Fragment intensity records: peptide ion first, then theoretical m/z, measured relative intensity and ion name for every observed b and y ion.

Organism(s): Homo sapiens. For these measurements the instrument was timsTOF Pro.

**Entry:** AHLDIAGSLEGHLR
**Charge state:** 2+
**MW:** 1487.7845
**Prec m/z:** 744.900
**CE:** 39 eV
mass,rel. int.,Ion
288.203,0.589,y2
437.214,0.694,b4
482.283,0.679,y4
550.298,0.649,b5
611.326,0.769,y5
621.336,0.679,b6
678.357,0.224,b7
811.442,0.343,y7
868.464,0.381,y8
878.473,0.403,b9
939.501,1.000,y9
1007.516,0.612,b10
1052.585,0.672,y10
1064.537,0.724,b11
1167.612,0.679,y11
1280.696,0.381,y12
//

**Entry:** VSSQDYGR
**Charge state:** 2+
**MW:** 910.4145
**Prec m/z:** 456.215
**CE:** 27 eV
mass,rel. int.,Ion
395.204,1.000,y3
510.231,0.724,y4
725.321,0.606,y6
737.310,0.431,b7
812.353,0.372,y7
//

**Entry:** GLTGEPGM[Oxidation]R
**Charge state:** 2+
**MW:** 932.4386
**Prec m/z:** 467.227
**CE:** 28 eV
mass,rel. int.,Ion
272.160,0.766,b3
458.225,0.879,b5
476.229,1.000,y4
605.271,0.823,y5
662.293,0.911,y6
763.340,0.774,y7
//

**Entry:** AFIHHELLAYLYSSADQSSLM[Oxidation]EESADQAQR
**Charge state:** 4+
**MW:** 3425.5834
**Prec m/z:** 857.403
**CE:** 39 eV
mass,rel. int.,Ion
424.724,0.916,b7^2
502.273,0.323,y4
516.785,0.760,b9^2
590.749,0.826,y10^2
598.317,0.593,b10^2
606.315,0.563,b5
617.300,0.527,y5
654.859,0.359,b11^2
688.337,0.455,y6
734.323,0.419,y13^2
735.357,0.671,b6
775.369,0.617,y7
823.422,0.874,b14^2
848.441,1.000,b7
891.384,0.886,y16^2
904.412,0.449,y8
961.525,0.317,b8
1032.562,0.617,b9
1033.454,0.198,y9
1116.490,0.437,y20^2
1124.058,0.311,b20^2
1180.490,0.258,y10
1195.626,0.521,b10
1293.574,0.635,y11
1308.710,0.311,b11
1380.606,0.401,y12
//

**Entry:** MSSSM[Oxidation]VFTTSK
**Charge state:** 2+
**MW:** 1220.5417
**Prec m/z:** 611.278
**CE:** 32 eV
mass,rel. int.,Ion
335.193,0.569,y3
436.240,1.000,y4
583.309,0.670,y5
682.377,0.809,y6
829.412,0.282,y7
916.444,0.388,y8
1003.477,0.426,y9
1090.509,0.383,y10
//

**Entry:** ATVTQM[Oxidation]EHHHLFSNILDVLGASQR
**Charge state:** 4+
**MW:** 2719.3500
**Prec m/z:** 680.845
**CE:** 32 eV
mass,rel. int.,Ion
303.178,0.682,y2
390.210,0.374,y3
461.247,0.486,y4
518.268,1.000,y5
594.764,0.838,b10^2
631.352,0.648,y6
651.306,0.872,b11^2
724.841,0.643,b12^2
730.421,0.542,y7
768.357,0.307,b13^2
777.345,0.408,b7
825.378,0.765,b14^2
845.448,0.413,y8
881.920,0.564,b15^2
958.532,0.313,y9
995.976,0.559,b17^2
1045.510,0.430,b18^2
1188.521,0.391,b10
//